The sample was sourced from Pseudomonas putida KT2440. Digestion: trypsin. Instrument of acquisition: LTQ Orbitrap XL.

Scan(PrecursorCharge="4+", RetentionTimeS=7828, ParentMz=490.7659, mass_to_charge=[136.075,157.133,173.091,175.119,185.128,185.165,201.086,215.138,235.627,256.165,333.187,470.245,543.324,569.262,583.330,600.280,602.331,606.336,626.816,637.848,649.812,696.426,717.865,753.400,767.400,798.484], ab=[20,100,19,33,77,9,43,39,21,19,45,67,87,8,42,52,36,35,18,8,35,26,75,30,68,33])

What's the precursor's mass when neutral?
1959.034 Da, where the mass equals 4 times (m/z − 1.00728).

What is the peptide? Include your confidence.
LAELVC[Carbamidomethyl]AHEQILLHGTR
Match probability: 99%

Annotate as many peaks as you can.
a2: 157.133
b2: 185.128
y12++: 717.865
y13++: 767.400
y4: 470.245
y3: 333.187
internal AE: 201.086
y5: 583.330
y10++: 602.331
y1: 175.119
y4++: 235.627
internal AE-CO: 173.091
y11++: 637.848

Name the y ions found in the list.
y1, y3, y4, y5, y10, y11, y12 and y13.

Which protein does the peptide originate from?
Transcriptional regulator, TetR family (PP_1497, Q88MS2), residues 165 to 181.

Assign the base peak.
For m/z 157.133, the assignment is a2: the first 2 residues (LA), charge 1+, minus CO.